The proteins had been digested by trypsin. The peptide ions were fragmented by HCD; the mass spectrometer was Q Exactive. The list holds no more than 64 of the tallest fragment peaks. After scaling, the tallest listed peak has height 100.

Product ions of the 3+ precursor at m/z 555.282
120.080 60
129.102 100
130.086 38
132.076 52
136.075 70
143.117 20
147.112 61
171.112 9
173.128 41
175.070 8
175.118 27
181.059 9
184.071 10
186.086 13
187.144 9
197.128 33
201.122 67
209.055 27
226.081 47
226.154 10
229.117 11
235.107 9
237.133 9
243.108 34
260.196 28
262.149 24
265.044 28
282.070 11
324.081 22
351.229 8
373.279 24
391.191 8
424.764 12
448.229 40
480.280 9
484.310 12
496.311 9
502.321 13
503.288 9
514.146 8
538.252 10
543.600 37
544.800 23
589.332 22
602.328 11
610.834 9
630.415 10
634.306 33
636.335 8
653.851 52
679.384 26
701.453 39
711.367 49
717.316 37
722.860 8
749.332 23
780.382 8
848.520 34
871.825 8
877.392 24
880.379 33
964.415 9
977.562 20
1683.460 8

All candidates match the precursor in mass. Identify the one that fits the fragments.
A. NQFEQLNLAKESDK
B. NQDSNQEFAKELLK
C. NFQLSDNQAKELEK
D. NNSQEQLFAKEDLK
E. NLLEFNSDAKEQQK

Answer: B

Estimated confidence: 0.99
Assigned peaks: 120.080 [imm(F)], 129.102 [y1-H2O], 130.086 [y1-NH3], 147.112 [y1], 187.144 [y3++], 226.081 [b2-NH3], 243.108 [b2], 260.196 [y2], 351.229 [y6++], 373.279 [y3], 424.764 [y7++], 480.280 [y8-H2O++], 484.310 [y4-H2O], 502.321 [y4], 544.800 [y9-NH3++], 630.415 [y5], 653.851 [y11++], 701.453 [y6], 711.367 [y12++], 848.520 [y7], 977.562 [y8]
Looks chimeric with: M[+15.9949]SQDWWSR [z=2] - 175.118 [y1], 262.149 [y2], 448.229 [y3], 634.306 [y4], 749.332 [y5], 877.392 [y6]